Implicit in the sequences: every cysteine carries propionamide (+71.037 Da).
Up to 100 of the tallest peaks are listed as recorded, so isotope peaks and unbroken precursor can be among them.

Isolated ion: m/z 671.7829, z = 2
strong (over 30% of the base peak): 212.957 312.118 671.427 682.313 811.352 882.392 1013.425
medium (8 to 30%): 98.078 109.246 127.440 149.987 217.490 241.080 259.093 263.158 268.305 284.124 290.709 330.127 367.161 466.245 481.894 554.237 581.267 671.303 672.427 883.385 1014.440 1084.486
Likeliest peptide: EEAMAETDQYR, very high
Formula: C54H83N15O23S | Theoretical neutral mass: 1341.5507 Da | Precursor mass error: +0.4 ppm | Share of listed intensity explained: 48% | Protein: V-type proton ATPase subunit G (ATP6V1G3, E1BMV6) | Taxon: Bos taurus | Measured neutral mass: 1341.551 Da
Peak assignments: {"241.080": "b2-H2O", "259.093": "b2", "312.118": "b3-H2O", "330.127": "b3", "466.245": "y3", "581.267": "y4", "682.313": "y5", "811.352": "y6", "882.392": "y7", "1013.425": "y8", "1084.486": "y9"}

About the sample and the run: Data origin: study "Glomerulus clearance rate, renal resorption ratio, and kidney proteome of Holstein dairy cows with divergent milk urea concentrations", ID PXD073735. The sample was taken from Bos taurus. Sample conditions: strain: German Holstein; material: kidney cortex and medulla; medium: total mixed ration, 15% crude protein. Digested with trypsin. Analysis was carried out on Q Exactive HF.